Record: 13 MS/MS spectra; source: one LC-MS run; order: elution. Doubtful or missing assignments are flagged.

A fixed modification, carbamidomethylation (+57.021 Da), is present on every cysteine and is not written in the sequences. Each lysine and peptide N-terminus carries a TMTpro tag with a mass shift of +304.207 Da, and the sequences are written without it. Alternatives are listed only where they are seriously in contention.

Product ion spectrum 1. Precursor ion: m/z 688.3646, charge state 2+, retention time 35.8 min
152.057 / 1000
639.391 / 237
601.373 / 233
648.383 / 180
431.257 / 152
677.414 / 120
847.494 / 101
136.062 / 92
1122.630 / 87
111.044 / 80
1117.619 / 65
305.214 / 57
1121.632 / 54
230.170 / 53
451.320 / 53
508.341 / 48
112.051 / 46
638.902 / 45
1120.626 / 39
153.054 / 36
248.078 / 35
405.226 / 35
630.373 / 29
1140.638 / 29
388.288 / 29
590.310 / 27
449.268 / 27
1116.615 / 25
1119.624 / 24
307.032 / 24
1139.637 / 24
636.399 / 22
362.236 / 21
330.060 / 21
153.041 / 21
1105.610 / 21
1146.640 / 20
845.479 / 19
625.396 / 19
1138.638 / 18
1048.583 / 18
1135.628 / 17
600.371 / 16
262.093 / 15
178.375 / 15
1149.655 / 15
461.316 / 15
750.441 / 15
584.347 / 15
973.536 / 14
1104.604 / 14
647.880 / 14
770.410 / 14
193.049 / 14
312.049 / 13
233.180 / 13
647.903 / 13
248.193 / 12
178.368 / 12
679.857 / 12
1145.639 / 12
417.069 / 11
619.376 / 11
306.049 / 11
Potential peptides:
- GS(ph)PNQGK (0.90)
Molecular formula: C43[13C]14H97N12[15N]4O20P | Calculated monoisotopic mass: 1374.7154 Da | Mass error: -0.5 ppm | Peptide ends: one end was not made by the enzyme
Ion assignments:
305.214  whole tag
362.236  b1
431.257  b2-H3PO4
451.320  y1
508.341  y2
619.376  y3-NH3
636.399  y3
679.857  precursor-NH3(2+)
750.441  y4
770.410  b5-H3PO4
847.494  y5

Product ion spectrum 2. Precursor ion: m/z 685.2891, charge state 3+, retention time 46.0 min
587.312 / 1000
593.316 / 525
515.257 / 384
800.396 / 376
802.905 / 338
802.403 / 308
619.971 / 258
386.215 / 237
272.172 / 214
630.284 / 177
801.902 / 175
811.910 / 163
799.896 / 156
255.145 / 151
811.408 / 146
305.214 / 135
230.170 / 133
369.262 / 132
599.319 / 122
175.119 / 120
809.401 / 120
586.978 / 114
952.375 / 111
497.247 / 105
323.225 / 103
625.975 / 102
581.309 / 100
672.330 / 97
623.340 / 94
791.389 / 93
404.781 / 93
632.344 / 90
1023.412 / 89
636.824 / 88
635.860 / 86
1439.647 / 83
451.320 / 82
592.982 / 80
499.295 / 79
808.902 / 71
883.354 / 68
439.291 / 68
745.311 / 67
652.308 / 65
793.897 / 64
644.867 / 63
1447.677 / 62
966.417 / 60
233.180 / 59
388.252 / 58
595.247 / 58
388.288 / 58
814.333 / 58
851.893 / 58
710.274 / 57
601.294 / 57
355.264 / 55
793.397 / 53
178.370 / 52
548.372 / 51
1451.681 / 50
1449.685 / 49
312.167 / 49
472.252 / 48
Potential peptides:
- KAS(ph)S(ph)S(ph)DDEGGPR (0.99)
Molecular formula: C62[13C]14H129N18[15N]4O37P3 | Calculated monoisotopic mass: 2052.8453 Da | Mass error: +0.1 ppm
Ion assignments:
175.119  y1
255.145  y2-NH3
272.172  y2
305.214  whole tag
312.167  y3-NH3
369.262  b1(2+)
386.215  y4
404.781  b2(2+)
439.291  b3-H3PO4(2+)
497.247  y5-H2O
515.257  y5
630.284  y6
745.311  y7
814.333  y8-H3PO4

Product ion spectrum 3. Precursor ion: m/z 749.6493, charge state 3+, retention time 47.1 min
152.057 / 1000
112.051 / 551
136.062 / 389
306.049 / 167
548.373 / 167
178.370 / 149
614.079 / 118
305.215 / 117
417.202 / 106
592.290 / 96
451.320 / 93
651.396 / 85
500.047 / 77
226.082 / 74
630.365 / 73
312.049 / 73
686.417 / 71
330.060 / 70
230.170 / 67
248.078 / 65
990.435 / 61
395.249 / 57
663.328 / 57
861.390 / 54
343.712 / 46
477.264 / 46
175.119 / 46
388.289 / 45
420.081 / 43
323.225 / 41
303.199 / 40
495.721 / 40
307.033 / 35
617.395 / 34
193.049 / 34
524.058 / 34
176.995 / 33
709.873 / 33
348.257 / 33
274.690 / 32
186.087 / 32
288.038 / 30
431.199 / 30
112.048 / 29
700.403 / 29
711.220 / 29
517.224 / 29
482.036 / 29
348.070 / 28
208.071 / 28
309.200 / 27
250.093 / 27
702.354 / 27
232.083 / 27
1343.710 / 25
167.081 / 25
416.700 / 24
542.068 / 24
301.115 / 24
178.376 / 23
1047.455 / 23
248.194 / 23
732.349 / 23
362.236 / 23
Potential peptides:
- GDDAS(ph)EEGQN(deam)GS(ph)SPK (0.80)
- GDDAS(ph)EEGQ(deam)NGS(ph)SPK (0.05)
Ion assignments (first sequence):
274.690  y2(2+)
305.215  whole tag
309.200  y3-H2O(2+)
362.236  b1
451.320  y1
477.264  b2
548.373  y2
592.290  b3
617.395  y3-H2O
663.328  b4
732.349  b5-H3PO4
861.390  b6-H3PO4
990.435  b7-H3PO4
1047.455  b8-H3PO4

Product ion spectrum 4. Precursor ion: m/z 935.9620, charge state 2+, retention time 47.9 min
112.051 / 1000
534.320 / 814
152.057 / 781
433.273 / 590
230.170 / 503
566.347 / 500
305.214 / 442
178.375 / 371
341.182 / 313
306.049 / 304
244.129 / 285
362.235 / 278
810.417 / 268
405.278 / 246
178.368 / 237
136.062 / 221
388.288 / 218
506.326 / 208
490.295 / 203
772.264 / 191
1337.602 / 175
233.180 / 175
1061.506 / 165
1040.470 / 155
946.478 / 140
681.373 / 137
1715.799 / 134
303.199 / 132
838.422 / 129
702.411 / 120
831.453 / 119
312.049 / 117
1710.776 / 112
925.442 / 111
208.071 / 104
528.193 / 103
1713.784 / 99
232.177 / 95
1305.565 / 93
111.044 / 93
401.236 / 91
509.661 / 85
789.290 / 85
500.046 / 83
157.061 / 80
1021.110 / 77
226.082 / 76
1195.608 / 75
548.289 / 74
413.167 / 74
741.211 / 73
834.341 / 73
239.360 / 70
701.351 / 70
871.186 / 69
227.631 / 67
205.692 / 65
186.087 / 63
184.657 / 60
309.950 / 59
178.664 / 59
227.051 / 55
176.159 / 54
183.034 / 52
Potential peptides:
- GATPAEDDEDKD (0.99)
Molecular formula: C65[13C]14H125N15[15N]4O32 | Calculated monoisotopic mass: 1869.9089 Da | Mass error: +0.3 ppm | Peptide ends: one end was not made by the enzyme
Ion assignments:
305.214  whole tag
341.182  int. ATPA
362.235  b1
405.278  a2
413.167  int. PAED
433.273  b2
506.326  a3
528.193  int. PAEDD
534.320  b3
566.347  y2
681.373  y3
702.411  b5
810.417  y4
831.453  b6
925.442  y5
946.478  b7
1040.470  y6
1061.506  b8
1305.565  b10
1337.602  y9

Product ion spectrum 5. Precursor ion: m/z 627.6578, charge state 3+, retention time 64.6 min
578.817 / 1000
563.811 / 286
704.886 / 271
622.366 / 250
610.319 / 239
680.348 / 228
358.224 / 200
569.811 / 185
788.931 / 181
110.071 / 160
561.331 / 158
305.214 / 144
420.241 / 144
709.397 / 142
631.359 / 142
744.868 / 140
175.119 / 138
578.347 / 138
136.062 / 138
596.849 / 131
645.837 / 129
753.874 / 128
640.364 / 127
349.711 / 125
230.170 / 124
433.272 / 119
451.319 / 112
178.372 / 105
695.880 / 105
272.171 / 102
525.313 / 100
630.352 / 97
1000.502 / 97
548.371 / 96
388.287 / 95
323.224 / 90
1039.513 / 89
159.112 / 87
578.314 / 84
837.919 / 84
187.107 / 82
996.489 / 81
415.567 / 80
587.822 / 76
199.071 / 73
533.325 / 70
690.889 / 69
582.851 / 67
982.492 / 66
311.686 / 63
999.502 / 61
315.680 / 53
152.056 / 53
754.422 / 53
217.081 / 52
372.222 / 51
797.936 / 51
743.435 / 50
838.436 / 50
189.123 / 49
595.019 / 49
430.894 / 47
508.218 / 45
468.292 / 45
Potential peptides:
- KGSS(ph)GNASEVSVA (0.65)
- KGS(ph)SGNASEVSVA (0.35)
Ion assignments (first sequence):
189.123  y2
305.214  whole tag
561.331  b6-H3PO4(2+)
596.849  b7-H3PO4(2+)
610.319  b6(2+)
640.364  b8-H3PO4(2+)
645.837  b7(2+)
680.348  b8-H2O(2+)
704.886  b9-H3PO4(2+)
744.868  b9-H2O(2+)
753.874  b9(2+)
754.422  b10-H3PO4(2+)
797.936  b11-H3PO4(2+)
837.919  b11-H2O(2+)

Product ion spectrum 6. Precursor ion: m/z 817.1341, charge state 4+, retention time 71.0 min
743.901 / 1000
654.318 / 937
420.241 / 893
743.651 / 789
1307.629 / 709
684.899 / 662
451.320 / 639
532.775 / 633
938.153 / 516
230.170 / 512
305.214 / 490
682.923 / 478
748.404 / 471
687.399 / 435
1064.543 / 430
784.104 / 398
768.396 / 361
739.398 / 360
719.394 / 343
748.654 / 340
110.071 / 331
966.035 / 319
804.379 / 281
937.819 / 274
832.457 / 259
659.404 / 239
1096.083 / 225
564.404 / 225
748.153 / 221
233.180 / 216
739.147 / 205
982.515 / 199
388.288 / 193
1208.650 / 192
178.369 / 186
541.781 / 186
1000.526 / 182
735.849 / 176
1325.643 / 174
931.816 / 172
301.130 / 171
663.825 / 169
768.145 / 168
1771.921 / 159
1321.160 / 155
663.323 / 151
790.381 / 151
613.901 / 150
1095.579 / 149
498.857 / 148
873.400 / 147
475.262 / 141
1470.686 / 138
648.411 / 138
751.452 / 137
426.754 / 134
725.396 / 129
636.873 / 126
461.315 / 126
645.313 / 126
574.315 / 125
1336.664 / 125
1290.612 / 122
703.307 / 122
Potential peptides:
- RQQYS(ph)DQDYHS(ph)S(ph)TEKLK (0.90)
- RQQYS(ph)DQDYHS(ph)ST(ph)EKLK (0.05)
Molecular formula: C113[13C]21H215N30[15N]6O51P3 | Calculated monoisotopic mass: 3264.5076 Da | Mass error: -0.1 ppm
Ion assignments (first sequence):
110.071  imm H
305.214  whole tag
451.320  y1
461.315  b1
475.262  b5-H3PO4(2+)
498.857  y3(2+)
532.775  b6-H3PO4(2+)
564.404  y2
613.901  y5(2+)
648.411  y6-H3PO4(2+)
654.318  b8-H3PO4(2+)
703.307  b8(2+)
735.849  b9-H3PO4(2+)
804.379  b10-H3PO4(2+)
1064.543  b6-H3PO4
1307.629  b8-H3PO4
1470.686  b9-H3PO4

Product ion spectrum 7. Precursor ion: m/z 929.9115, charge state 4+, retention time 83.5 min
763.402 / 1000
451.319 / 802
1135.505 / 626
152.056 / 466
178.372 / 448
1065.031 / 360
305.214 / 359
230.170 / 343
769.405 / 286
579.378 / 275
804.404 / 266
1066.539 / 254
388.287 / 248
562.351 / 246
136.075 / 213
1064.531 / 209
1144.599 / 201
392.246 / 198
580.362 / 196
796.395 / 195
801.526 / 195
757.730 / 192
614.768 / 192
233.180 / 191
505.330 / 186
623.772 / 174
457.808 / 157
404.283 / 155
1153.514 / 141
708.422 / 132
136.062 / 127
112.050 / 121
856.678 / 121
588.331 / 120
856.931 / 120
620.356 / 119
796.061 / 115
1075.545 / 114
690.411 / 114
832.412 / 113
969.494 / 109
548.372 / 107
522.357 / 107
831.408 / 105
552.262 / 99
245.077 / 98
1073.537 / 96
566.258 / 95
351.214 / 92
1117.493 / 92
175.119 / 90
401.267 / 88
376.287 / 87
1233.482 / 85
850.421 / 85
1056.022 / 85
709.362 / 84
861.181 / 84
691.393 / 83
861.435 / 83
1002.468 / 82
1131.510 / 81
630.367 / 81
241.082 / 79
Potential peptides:
- VS(ph)DSESEDPPRPQAS(ph)DS(ph)ESEELPKPR (0.50)
- VSDS(ph)ESEDPPRPQAS(ph)DS(ph)ESEELPKPR (0.15)
- VS(ph)DSESEDPPRPQAS(ph)DSES(ph)EELPKPR (0.05)
- VS(ph)DSESEDPPRPQASDS(ph)ES(ph)EELPKPR (0.05)
Ion assignments (first sequence):
175.119  y1
305.214  whole tag
376.287  a1
401.267  y4(2+)
404.283  b1
457.808  y5(2+)
588.331  b3-H3PO4
630.367  y8(2+)
801.526  y4
804.404  b5-H3PO4
1135.505  b8-H3PO4
1233.482  b8

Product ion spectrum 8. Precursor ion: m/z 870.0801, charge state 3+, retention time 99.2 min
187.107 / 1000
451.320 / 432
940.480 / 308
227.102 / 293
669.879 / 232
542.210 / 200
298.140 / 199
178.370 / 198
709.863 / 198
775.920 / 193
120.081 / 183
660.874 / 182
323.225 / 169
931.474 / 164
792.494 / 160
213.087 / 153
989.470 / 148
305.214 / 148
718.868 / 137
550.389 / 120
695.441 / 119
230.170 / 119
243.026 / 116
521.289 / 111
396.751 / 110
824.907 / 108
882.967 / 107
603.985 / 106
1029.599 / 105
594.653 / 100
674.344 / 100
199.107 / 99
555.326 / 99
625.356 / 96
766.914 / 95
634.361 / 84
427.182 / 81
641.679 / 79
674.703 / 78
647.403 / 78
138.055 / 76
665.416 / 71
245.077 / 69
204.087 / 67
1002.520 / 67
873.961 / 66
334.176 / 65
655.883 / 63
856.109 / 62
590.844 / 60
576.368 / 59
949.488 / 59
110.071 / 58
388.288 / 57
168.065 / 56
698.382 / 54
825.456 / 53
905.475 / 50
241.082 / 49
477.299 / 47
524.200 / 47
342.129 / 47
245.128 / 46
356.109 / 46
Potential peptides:
- TDKSS(ph)ASAPDVDDPEAFPA (0.60)
- TDKS(ph)SASAPDVDDPEAFPA (0.35)
Ion assignments (first sequence):
120.081  imm F
187.107  y2
298.140  int. PEA
305.214  whole tag
334.176  y3
342.129  int. DPE
427.182  int. PDVD
477.299  b3(2+)
521.289  b2
542.210  int. PDVDD
555.326  b5-H3PO4(2+)
590.844  b6-H3PO4(2+)
634.361  b7-H3PO4(2+)
669.879  b8-H3PO4(2+)
674.344  b7-H2O(2+)
709.863  b8-H2O(2+)
718.868  b8(2+)
775.920  b10-H3PO4(2+)
824.907  b10(2+)
825.456  b11-H3PO4(2+)
882.967  b12-H3PO4(2+)
940.480  b13-H3PO4(2+)
989.470  b13(2+)

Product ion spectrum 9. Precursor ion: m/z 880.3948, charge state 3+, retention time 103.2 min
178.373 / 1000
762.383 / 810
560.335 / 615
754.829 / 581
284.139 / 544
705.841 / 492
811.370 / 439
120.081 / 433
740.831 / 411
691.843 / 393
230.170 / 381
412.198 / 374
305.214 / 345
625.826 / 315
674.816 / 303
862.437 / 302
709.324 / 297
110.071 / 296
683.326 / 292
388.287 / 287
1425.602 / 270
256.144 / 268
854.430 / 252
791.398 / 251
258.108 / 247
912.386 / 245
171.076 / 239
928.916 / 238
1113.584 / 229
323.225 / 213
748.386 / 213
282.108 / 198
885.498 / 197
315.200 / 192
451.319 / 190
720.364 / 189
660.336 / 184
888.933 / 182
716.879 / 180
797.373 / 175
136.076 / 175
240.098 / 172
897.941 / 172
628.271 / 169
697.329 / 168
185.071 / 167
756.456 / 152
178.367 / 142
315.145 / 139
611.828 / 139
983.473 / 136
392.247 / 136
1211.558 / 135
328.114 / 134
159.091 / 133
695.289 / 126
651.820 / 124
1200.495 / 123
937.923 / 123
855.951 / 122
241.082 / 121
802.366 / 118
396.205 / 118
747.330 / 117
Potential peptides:
- NWDAAFGM(ox)PGASSNPCSETYR with an M+1 precursor (0.60)
Ion assignments:
120.081  imm F
136.076  imm Y
159.091  imm W
305.214  whole tag
720.364  b3
791.398  b4
862.437  b5
912.386  y7
1200.495  y10
1425.602  y13

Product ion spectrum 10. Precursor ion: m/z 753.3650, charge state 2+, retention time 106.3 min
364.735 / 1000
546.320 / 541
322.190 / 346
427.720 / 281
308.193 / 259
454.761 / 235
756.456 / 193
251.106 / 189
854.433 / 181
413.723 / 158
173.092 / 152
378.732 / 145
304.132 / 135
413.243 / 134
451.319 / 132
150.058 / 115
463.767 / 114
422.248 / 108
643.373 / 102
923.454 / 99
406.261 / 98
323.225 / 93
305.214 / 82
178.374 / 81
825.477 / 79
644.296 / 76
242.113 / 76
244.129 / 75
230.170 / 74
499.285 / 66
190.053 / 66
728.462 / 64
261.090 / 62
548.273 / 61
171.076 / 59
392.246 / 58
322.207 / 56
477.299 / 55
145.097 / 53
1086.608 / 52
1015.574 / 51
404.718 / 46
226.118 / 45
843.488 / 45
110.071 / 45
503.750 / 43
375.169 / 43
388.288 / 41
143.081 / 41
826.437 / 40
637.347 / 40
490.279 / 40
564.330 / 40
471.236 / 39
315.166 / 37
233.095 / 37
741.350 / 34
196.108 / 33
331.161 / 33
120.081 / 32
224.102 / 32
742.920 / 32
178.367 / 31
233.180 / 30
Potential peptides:
- TAS(ph)PLSTAAATM (0.99)
Molecular formula: C54[13C]7H106N13[15N]2O24PS | Calculated monoisotopic mass: 1504.7169 Da | Mass error: -1.0 ppm | Peptide ends: one end was not made by the enzyme
Ion assignments:
150.058  y1
226.118  int. TAA-H2O
233.095  y2-H2O
244.129  int. TAA
251.106  y2
304.132  y3-H2O
305.214  whole tag
315.166  int. TAAA
331.161  int. STAA
375.169  y4-H2O
406.261  b1
477.299  b2
546.320  b3-H3PO4
643.373  b4-H3PO4
644.296  b3
741.350  b4
756.456  b5-H3PO4
826.437  a5
843.488  b6-H3PO4
854.433  b5
923.454  b6-H2O
1015.574  b8-H3PO4
1086.608  b9-H3PO4

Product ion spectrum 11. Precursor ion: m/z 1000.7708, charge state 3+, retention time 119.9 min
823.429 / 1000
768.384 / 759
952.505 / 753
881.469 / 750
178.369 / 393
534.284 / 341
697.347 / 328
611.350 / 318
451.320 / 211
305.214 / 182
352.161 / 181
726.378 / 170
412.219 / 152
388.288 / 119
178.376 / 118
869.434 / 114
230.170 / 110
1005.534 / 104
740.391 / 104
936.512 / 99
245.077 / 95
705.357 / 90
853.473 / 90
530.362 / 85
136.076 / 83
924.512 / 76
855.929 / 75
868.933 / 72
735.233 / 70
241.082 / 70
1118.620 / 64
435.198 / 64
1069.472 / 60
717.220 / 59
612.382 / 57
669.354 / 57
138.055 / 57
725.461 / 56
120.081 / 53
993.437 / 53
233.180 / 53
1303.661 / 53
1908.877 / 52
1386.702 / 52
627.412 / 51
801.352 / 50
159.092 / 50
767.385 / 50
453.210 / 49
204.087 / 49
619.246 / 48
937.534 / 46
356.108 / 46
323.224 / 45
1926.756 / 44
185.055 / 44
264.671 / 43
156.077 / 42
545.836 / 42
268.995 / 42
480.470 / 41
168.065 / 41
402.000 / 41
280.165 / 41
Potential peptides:
- GGDYALAPGS(ph)QTS(ph)DLS(ph)LPDCK (0.60)
- GGDYALAPGS(ph)QT(ph)SDLS(ph)LPDCK (0.25)
- GGDYALAPGSQT(ph)S(ph)DLS(ph)LPDCK (0.10)
Ion assignments (first sequence):
136.076  imm Y
305.214  whole tag
412.219  y4(2+)
451.320  y1
534.284  b3
611.350  y2
669.354  a4
697.347  b4
726.378  y3
740.391  a5
768.384  b5
823.429  y4
853.473  a6
881.469  b6
924.512  a7
936.512  y5
952.505  b7
1005.534  y6-H3PO4
1118.620  y7-H3PO4
1303.661  b11-H3PO4

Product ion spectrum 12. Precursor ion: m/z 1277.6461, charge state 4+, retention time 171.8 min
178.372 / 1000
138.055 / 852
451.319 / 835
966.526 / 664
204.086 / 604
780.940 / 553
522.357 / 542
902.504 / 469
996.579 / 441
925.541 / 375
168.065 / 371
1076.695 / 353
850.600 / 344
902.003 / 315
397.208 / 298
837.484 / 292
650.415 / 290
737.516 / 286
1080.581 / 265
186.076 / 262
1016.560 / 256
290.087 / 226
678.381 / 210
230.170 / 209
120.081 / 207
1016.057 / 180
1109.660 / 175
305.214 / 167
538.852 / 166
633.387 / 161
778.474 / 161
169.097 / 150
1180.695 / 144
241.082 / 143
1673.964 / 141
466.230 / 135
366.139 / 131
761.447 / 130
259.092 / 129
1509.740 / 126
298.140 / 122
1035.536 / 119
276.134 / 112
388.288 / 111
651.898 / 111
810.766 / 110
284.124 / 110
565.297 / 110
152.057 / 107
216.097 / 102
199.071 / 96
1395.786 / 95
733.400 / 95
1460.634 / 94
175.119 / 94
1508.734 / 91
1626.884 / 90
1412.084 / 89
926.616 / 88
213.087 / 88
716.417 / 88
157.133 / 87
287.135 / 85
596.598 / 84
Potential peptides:
- KLPEPEEEIEEVEVS(ph)EEEGEDPALDSLSQAIAFQQAK with an M+2 precursor (0.85)
- KLPEPEEEIEEVEVSEEEGEDPALDS(ph)LSQAIAFQQAK with an M+2 precursor (0.10)
Molecular formula: C201[13C]21H354N45[15N]6O82P | Calculated monoisotopic mass: 5104.5363 Da
Ion assignments (first sequence):
120.081  imm F
169.097  int. PA
213.087  int. DP
216.097  int. SQ
241.082  int. EE-H2O
259.092  int. EE
276.134  int. FQ
284.124  int. DPA
287.135  int. SQA
305.214  whole tag
397.208  int. DPAL
451.319  y1
522.357  y2
538.852  b4(2+)
633.387  y3-NH3
650.415  y3
651.898  b6(2+)
716.417  b7(2+)
737.516  b1
761.447  y4-NH3
778.474  y4
780.940  b8(2+)
837.484  b9(2+)
850.600  b2
902.003  b10(2+)
902.504  b10(2+) isotope
925.541  y5
966.526  b11(2+)
996.579  y6
1016.057  b12(2+)
1016.560  b12(2+) isotope
1076.695  b4
1080.581  b13(2+)
1109.660  y7
1180.695  y8
1395.786  y10
1508.734  b21-H3PO4(2+)
1673.964  b9

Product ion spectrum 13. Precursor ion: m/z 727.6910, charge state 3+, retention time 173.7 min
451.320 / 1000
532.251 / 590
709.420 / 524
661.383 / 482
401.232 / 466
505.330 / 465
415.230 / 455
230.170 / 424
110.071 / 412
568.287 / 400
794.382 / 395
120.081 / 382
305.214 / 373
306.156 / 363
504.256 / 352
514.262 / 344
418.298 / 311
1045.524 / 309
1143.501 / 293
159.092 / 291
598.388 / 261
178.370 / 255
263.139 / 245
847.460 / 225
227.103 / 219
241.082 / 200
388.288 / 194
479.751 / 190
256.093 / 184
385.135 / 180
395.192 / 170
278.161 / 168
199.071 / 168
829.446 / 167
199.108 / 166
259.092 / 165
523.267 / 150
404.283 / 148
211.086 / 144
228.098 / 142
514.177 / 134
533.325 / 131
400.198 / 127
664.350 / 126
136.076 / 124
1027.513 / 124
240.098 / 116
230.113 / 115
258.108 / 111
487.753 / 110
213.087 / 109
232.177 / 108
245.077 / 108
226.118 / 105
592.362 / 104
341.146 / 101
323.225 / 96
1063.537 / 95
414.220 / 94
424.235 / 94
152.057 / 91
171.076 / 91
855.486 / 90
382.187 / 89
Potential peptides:
- LSSS(ph)WESLLPEPAHPF (0.90)
- LSS(ph)SWESLLPEPAHPF (0.10)
Molecular formula: C92[13C]7H147N20[15N]2O31P | Calculated monoisotopic mass: 2180.0516 Da | Mass error: -0.2 ppm
Ion assignments (first sequence):
110.071  imm H
120.081  imm F
159.092  imm W
263.139  y2
305.214  whole tag
306.156  int. PAH
382.187  y3-H2O
395.192  int. PEPA
400.198  y3
418.298  b1
505.330  b2
532.251  int. PEPAH
568.287  y5
592.362  b3
661.383  b4-H3PO4
794.382  y7
847.460  b5-H3PO4
1063.537  b7-H3PO4
1143.501  b7-H2O

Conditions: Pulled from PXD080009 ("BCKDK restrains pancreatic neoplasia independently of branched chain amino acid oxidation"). The sample was taken from Mus musculus. Sample conditions: material: pancreas tissue; extract: phosphopeptide enrichment (Fe-NTA). Enzyme: trypsin. Fragmentation by HCD; spectra measured on Orbitrap Fusion Lumos.